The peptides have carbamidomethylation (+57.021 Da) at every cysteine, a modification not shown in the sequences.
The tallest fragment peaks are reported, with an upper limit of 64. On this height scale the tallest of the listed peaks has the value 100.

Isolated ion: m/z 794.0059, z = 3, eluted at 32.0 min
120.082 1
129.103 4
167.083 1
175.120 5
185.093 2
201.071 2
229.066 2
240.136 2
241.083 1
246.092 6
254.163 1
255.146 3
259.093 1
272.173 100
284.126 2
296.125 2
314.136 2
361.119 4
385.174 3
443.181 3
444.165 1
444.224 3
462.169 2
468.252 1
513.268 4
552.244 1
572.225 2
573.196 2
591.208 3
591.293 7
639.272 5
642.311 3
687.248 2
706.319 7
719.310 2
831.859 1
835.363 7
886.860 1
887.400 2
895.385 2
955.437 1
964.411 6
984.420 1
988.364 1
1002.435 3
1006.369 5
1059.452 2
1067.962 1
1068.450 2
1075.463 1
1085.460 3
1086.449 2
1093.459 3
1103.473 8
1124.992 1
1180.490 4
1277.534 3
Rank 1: MNDTEKPADTPSEEEDFGDPR (prob. 99%)
Elemental formula: C97H146N26O42S; Calculated mass: 2378.9809 Da; Backbone bonds with an ion: 18 of 20; Protein's organism: Homo sapiens
Marked peaks: {"y1 +R": 175.12, "y2 +P": 272.17, "y4 +GD": 444.22, "y5 +F": 591.29, "y6 +D": 706.32, "y7 +E": 835.36, "y8 +E": 964.41, "y9 +E": 1093.46, "y10 +S": 1180.49, "y11 +P": 1277.53, "y11(2+)": 639.27, "y19(2+)": 1067.96, "y20(2+) +N": 1124.99, "b2 +MN": 246.09, "b3 +D": 361.12, "b4 +T": 462.17, "b5 +E": 591.21, "b6 +K": 719.31, "b8 +PA": 887.40, "b9 +D": 1002.44, "b10 +T": 1103.47, "b10(2+)": 552.24, "y2-H2O": 254.16, "y2-NH3": 255.15, "y19-NH3(2+)": 1059.45, "b2-NH3": 229.07, "b5-H2O": 573.20, "b9-H2O": 984.42, "b10-H2O": 1085.46, "b10-NH3": 1086.45, "b16-NH3(2+)": 886.86, "int(PS-H2O)": 167.08, "int(PS)": 185.09, "int(EE-H2O)": 241.08, "int(EE)": 259.09, "int(PAD)": 284.13, "int(DTP-H2O)": 296.13, "int(DTP)": 314.14, "int(PADT)": 385.17, "int(PSEE)": 443.18, "int(PSEEE)": 572.23, "int(PSEEED)": 687.25, "immonium F": 120.08}

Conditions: Taxon: Homo sapiens. Protease: trypsin. For these spectra the fragmentation method was HCD.